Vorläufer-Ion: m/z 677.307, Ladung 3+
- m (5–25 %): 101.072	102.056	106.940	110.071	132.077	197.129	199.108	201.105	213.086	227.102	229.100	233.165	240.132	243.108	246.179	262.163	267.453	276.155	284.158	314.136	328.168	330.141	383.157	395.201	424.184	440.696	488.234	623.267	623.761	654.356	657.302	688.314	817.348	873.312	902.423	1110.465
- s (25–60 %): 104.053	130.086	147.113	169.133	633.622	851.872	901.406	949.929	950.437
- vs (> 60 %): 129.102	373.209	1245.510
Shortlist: {"MPVSNQKPDTDEAEDPEK": "99%"}
Modified residues: none | Chemical formula: C83H132N22O35S | Calculated mass: 2028.8946 Da | Intensity explained: 84% | Bonds covered: 11 of 17
Identified fragments: 101.072 -> imm. Q, 102.056 -> imm. E, 104.053 -> imm. M, 129.102 -> y1-H2O, 130.086 -> y1-NH3, 147.113 -> y1, 169.133 -> internal PV-CO, 197.129 -> internal PV, 199.108 -> internal PE-CO, 201.105 -> a2, 213.086 -> internal PD, 227.102 -> internal PE, 229.100 -> b2, 243.108 -> internal NQ, 276.155 -> y2, 284.158 -> internal PVS, 314.136 -> internal PDT, 328.168 -> b3, 330.141 -> internal SNQ, 373.209 -> y3, 488.234 -> y4, 633.622 -> y17³⁺, 654.356 -> internal PVSNQK, 657.302 -> b6, 688.314 -> y6, 817.348 -> y7, 851.872 -> y15²⁺, 901.406 -> y16²⁺, 949.929 -> y17²⁺, 950.437 -> y17²⁺ iso1, 1245.510 -> y11

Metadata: Sample species: Homo sapiens. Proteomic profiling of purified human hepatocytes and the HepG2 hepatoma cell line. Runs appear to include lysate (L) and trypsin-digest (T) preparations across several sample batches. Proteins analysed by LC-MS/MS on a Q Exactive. Recorded for this sample: method: Q Exactive, LC-MS/MS. Tandem mass spectra were obtained by HCD.